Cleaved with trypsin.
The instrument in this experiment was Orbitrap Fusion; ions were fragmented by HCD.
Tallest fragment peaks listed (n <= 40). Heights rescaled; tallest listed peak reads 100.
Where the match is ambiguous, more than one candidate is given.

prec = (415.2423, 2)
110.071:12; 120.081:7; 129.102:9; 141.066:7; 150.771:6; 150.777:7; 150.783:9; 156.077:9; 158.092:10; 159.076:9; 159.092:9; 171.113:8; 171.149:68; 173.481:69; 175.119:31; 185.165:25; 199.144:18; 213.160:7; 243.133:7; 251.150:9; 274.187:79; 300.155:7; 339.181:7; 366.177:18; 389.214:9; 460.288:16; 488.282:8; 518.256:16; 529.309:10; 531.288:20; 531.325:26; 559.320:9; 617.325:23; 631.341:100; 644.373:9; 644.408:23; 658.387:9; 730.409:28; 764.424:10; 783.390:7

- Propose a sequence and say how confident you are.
  VVLEDVR (confidence 99%)

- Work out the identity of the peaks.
  y1 = 175.119; y2 = 274.187; y3 = 389.214; y4 = 518.256; y5 = 631.341; y6 = 730.409; b2 = 199.144; y1-NH3 = 158.092; a2 = 171.149; internal VL-CO = 185.165; internal VL = 213.160; internal LE = 243.133